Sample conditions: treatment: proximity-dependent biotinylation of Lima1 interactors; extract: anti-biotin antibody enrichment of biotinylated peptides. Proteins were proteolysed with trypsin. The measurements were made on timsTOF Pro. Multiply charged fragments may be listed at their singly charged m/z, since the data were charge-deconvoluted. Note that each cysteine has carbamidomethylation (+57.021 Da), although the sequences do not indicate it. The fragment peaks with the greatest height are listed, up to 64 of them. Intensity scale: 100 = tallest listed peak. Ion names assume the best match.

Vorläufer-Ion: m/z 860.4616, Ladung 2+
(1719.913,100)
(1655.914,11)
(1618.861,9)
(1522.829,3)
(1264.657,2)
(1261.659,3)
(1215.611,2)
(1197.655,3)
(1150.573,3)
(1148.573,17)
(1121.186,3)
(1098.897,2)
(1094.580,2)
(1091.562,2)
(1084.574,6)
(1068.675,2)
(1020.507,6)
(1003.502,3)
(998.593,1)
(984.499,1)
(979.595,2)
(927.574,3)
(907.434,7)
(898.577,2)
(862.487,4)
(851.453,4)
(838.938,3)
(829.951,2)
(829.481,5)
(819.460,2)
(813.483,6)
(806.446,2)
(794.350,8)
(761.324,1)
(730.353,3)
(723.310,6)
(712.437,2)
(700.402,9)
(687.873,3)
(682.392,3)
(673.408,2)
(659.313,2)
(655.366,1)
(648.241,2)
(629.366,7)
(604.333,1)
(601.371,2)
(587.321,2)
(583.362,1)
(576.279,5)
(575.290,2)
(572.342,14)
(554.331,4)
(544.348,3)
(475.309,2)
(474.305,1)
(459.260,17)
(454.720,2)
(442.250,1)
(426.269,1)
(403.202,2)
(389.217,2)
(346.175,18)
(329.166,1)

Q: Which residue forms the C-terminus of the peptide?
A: Lysine, symbol K.

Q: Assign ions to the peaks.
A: y4 576.279 | y5 +M(+15.99) 723.310 | y6 +A 794.350 | y7 +I 907.434 | y8 +L 1020.507 | y9 +A 1091.562 | y10 +G 1148.573 | y11 +L 1261.659 | y12^2 +I 687.873 | y14 +PF 1618.861 | b3 +TPF 346.175 | b4 +I 459.260 | b5 +L 572.342 | b6 +G 629.366 | b7 +A 700.402 | b8 +L 813.483 | y5-CH4SO 659.313 | y6-CH4SO 730.353 | y8-NH3 1003.502 | y10-CH4SO 1084.574 | y11-CH4SO 1197.655 | b5-H2O 554.331 | b7-H2O 682.392 | b10-H2O 979.595 | a5 544.348 | a6 601.371 | parent-H2O^2 851.453 | parent 1719.913

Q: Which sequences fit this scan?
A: TPFILGALIAM(+15.99)YEHK
Match confidence: 99%

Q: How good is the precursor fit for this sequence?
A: Using the theoretical m/z of 860.4606, one obtains an error of +1.2 ppm.

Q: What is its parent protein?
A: Glucose-6-phosphate isomerase (Gpi, P06745), residues 483 to 497.

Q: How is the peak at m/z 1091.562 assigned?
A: At m/z 1091.562: y9, corresponding to the last 9 residues (ALIAMYEHK), charge 1+.

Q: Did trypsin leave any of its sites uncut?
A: Count: 0.